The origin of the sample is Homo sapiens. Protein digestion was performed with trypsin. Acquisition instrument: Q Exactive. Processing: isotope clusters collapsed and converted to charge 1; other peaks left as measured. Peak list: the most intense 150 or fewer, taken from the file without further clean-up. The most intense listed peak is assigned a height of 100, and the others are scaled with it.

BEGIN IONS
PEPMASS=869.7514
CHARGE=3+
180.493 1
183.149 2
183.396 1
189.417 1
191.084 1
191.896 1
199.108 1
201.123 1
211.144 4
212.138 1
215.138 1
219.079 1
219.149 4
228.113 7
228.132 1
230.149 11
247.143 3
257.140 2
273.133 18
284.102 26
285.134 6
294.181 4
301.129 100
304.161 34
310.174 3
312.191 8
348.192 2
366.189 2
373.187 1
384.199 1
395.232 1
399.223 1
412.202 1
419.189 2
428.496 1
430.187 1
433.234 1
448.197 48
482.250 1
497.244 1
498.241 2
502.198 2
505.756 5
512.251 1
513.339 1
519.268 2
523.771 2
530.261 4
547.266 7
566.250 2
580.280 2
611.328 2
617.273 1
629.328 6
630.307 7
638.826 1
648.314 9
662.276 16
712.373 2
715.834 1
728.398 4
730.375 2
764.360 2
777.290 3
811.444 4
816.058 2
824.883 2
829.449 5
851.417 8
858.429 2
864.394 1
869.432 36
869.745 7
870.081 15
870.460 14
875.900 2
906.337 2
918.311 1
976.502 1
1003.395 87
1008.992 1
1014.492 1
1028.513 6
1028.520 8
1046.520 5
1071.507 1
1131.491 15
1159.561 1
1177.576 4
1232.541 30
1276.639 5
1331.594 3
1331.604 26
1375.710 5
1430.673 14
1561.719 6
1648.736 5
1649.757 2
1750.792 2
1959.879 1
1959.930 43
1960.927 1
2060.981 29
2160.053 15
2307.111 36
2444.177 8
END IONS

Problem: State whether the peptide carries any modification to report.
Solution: No modifications to list.

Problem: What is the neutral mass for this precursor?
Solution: From (m/z − 1.00728) × 3 we get 2606.232 Da.

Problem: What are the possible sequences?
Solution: YHFVTPLTSMVVTKPEDNEDER, high, 99%

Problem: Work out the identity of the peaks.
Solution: y2 = 304.161, y3 = 419.189, y5 = 662.276, y7 = 906.337, y8 = 1003.395, y8²⁺ = 502.198, y9 = 1131.491, y9²⁺ = 566.250, y10 = 1232.541, y11 = 1331.604, y12 = 1430.673, y12²⁺ = 715.834, y13 = 1561.719, y14 = 1648.736, y14²⁺ = 824.883, y17 = 1959.930, y18 = 2060.981, y19 = 2160.053, y20 = 2307.111, y21 = 2444.177, b2 = 301.129, b3 = 448.197, b4 = 547.266, b5 = 648.314, b6²⁺ = 373.187, b9 = 1046.520, b9²⁺ = 523.771, b10 = 1177.576, b11 = 1276.639, b11²⁺ = 638.826, b12 = 1375.710, b3-H2O = 430.187, b5-H2O = 630.307, b9-H2O = 1028.520, b10-H2O = 1159.561, b10-H2O²⁺ = 580.280, a2 = 273.133, a4 = 519.268, int(PL-CO) = 183.149, int(SM-CO) = 191.084, int(TP) = 199.108, int(VT) = 201.123, int(PL) = 211.144, int(TK-H2O) = 212.138, int(LT) = 215.138, int(SM) = 219.079, int(FV-CO) = 219.149, int(TK) = 230.149, int(FV) = 247.143, int(HF-CO) = 257.140, int(HF) = 285.134, int(TPL-H2O) = 294.181, int(TPL) = 312.191, int(FVT) = 348.192, int(PLTS) = 399.223, int(PLTSM) = 530.261, int(PLTSMV) = 629.328, y17+i = 1960.927